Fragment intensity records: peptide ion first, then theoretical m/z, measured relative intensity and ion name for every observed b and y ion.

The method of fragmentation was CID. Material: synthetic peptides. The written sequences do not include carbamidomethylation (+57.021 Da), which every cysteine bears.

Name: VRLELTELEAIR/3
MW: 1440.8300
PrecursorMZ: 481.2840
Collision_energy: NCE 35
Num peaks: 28
175.119 13 y1
185.134 4 b3 2+
244.645 4 y4 2+
256.177 2 b2
288.203 27 y2
301.187 36 y5 2+
306.197 2 b5 2+
356.721 29 b6 2+
359.240 65 y3
365.708 13 y6 2+
369.261 3 b3
416.232 16 y7 2+
421.243 43 b7 2+
472.774 14 y8 2+
488.283 100 y4
498.303 6 b4
542.306 91 b9 2+
577.824 58 b10 2+
593.838 10 y10 2+
601.367 47 y5
611.388 30 b5
634.366 18 b11 2+
671.888 2 y11 2+
712.435 22 b6
730.409 15 y6
831.457 2 y7
841.478 45 b7
954.562 5 b8

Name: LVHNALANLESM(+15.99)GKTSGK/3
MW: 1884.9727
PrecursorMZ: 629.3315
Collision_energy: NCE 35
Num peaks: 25
350.219 22 b3
392.214 9 y4
406.203 17 y8 2+
464.262 4 b4
473.777 9 b9 2+
527.266 4 y10 2+
535.299 13 b5
577.330 13 y6
584.287 9 y11 2+
619.806 39 y12 2+
648.383 9 b6
676.348 26 y13 2+
711.867 30 y14 2+
719.420 9 b7
724.366 4 y7
747.890 9 b14 2+
768.888 91 y15 2+
798.414 4 b15 2+
811.398 26 y8
833.463 13 b8
837.417 100 y16 2+
870.441 4 b17 2+
940.440 13 y9
946.547 4 b9
1075.589 4 b10

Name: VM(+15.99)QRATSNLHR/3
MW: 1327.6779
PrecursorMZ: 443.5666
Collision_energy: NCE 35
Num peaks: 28
175.119 10 y1
213.135 3 y3 2+
247.111 10 b2
266.139 3 b4 2+
270.156 5 y4 2+
301.658 5 b5 2+
312.178 22 y2
313.672 10 y5 2+
352.181 10 b6 2+
364.196 5 y6 2+
375.170 3 b3
395.697 9 b7 2+
399.714 9 y7 2+
425.262 48 y3
452.719 7 b8 2+
477.765 14 y8 2+
509.261 12 b9 2+
531.271 5 b4
539.305 21 y4
541.794 100 y9 2+
577.790 16 b10 2+
602.308 3 b5
615.312 93 y10 2+
626.337 31 y5
703.356 7 b6
727.385 5 y6
790.388 2 b7
904.431 3 b8

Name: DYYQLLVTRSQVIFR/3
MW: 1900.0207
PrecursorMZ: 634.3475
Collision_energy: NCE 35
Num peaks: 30
279.098 8 b2
322.187 2 y2
375.219 1 y6 2+
435.271 11 y3
442.161 7 b3
453.269 19 y7 2+
503.793 29 y8 2+
534.340 21 y4
553.327 56 y9 2+
570.219 14 b4
576.806 18 b9 2+
609.870 37 y10 2+
620.322 15 b10 2+
662.398 8 y5
666.411 26 y11 2+
683.304 14 b5
684.351 16 b11 2+
730.441 42 y12 2+
733.886 22 b12 2+
749.430 27 y6
790.428 7 b13 2+
796.388 19 b6
811.972 100 y13 2+
863.962 4 b14 2+
893.504 3 y14 2+
895.456 13 b7
905.532 1 y7
996.504 7 b8
1006.579 2 y8
1152.605 2 b9

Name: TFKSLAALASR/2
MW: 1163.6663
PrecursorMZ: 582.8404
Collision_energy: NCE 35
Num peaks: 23
175.119 2 y1
249.123 7 b2
262.151 5 y2
294.677 3 y6 2+
333.188 10 y3
377.218 8 b3
446.272 15 y4
452.269 3 b9 2+
458.782 98 y9 2+
464.250 11 b4
495.785 3 b10 2+
517.309 31 y5
532.317 10 y10 2+
577.334 8 b5
588.346 38 y6
648.372 15 b6
701.430 38 y7
719.409 18 b7
788.462 100 y8
832.493 8 b8
903.530 5 b9
916.557 21 y9
990.562 5 b10

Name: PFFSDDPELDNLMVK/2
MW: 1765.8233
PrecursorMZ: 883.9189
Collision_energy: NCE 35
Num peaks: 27
377.222 4 y3
392.197 7 b3
479.229 4 b4
490.306 2 y4
529.781 3 y9 2+
587.295 1 y10 2+
594.256 18 b5
604.349 11 y5
644.808 1 y11 2+
709.283 50 b6
719.376 10 y6
761.858 10 y13 2+
832.460 7 y7
835.393 4 y14 2+
935.378 4 b8
961.502 3 y8
1048.462 5 b9
1058.555 100 y9
1163.489 9 b10
1173.582 30 y10
1277.532 3 b11
1288.609 12 y11
1375.641 20 y12
1390.616 5 b12
1521.657 3 b13
1522.709 22 y13
1620.725 4 b14